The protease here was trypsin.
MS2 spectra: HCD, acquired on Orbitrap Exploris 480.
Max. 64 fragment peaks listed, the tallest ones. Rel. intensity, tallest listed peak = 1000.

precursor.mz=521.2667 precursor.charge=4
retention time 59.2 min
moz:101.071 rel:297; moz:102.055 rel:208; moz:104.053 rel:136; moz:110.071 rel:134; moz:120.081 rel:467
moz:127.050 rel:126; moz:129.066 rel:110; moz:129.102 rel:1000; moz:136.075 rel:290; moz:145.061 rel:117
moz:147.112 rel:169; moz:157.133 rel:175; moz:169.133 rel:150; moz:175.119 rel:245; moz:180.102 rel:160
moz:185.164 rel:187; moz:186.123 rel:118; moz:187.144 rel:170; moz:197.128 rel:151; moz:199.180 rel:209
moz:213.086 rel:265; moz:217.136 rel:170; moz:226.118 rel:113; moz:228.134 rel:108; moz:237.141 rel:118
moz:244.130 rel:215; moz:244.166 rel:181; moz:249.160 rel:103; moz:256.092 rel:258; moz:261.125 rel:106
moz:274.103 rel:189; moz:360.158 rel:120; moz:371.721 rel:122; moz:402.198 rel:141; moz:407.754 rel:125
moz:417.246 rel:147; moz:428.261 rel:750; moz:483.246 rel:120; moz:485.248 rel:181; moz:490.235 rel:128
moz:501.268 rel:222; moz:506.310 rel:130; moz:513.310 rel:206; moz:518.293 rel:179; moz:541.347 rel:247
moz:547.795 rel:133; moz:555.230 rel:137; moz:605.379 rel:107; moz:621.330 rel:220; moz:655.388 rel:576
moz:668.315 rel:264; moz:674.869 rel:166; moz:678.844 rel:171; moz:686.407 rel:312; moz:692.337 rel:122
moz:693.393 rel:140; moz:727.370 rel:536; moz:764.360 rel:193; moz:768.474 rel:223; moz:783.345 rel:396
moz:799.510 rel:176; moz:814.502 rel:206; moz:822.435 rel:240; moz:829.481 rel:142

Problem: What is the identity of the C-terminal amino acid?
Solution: R, arginine.

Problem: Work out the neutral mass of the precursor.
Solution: M = (m/z − 1.00728) × 4 = 2081.038 Da.

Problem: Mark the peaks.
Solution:
175.119  y1
417.246  y3
693.393  y5
822.435  y6
547.795  y9++
621.330  y10++
678.844  y11++
727.370  y12++
485.248  y12+++
186.123  b2
402.198  b4
501.268  b5
360.158  PDF internal
101.071  immonium Q
102.055  immonium E
120.081  immonium F
136.075  immonium Y

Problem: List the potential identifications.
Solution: {"GKTDVQPDFSGKEYLLER": "very strong"}
Likely also present: GSELNLPVGR (2+), giving b2 145.061, b3 274.103, y4 428.261, y5 541.347, y6 655.388, y7 768.474